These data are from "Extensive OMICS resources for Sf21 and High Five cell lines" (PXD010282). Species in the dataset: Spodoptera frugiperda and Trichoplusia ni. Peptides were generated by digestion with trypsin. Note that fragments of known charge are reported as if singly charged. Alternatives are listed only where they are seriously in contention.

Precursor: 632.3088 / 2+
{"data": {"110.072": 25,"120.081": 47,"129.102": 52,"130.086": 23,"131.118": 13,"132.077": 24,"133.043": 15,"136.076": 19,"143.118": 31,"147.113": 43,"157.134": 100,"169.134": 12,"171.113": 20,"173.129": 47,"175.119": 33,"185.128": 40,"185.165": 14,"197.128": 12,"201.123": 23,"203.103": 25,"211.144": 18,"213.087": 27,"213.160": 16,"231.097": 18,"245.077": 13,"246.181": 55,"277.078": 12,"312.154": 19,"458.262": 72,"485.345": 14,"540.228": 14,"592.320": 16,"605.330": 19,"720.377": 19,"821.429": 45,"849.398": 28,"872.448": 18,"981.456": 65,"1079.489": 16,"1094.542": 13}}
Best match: ALTEDEFPDVK (99%)
Modified residues: none
Precursor error: -0.0 ppm
Matched intensity: 45%
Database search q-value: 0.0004
Specificity: one end was not made by the enzyme
What each peak is:
| m/z | ion |
|---|---|
| 120.081 | imm(F) |
| 129.102 | y1-H2O |
| 130.086 | y1-NH3 |
| 147.113 | y1 |
| 157.134 | a2 |
| 185.128 | b2 |
| 246.181 | y2 |
| 312.154 | internal PDV |
| 458.262 | y4 |
| 605.330 | y5 |
| 849.398 | y7 |
| 1079.489 | y9 |